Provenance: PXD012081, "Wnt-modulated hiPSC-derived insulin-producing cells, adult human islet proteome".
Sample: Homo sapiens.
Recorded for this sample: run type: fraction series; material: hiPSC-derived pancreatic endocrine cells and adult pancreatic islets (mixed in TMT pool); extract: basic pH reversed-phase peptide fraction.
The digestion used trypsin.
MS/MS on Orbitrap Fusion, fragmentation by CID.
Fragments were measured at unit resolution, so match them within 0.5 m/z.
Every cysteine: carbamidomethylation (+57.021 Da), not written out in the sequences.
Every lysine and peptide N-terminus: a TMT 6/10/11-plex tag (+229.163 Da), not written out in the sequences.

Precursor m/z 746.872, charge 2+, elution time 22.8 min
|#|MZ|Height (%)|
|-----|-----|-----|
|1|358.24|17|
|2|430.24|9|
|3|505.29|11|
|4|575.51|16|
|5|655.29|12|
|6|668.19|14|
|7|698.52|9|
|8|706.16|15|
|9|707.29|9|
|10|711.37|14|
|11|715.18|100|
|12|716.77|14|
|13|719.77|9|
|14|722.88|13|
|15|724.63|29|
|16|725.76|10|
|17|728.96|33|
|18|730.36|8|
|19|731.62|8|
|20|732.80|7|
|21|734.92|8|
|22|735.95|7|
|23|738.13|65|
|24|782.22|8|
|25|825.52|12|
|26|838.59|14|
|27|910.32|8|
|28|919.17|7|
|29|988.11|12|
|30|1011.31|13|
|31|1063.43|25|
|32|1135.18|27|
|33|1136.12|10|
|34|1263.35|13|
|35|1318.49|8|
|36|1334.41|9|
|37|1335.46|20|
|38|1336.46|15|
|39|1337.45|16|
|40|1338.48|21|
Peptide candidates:
1) QFYNQTYGSR	firm, 99%
Intensity explained: 25%
Bonds covered: 7 of 9
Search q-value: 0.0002
Source protein: OTU domain-containing protein 4 (OTUD4, Q01804)
Species: Homo sapiens
Precursor neutral mass: 1491.729 Da
Residues the ladder does not order: Y7-S9
Peak assignments: 711.37 [y6], 825.52 [y7], 358.24 [b1], 505.29 [b2], 668.19 [b3], 782.22 [b4], 910.32 [b5], 1011.31 [b6], 1318.49 [b9], 738.13 [precursor-H2O++]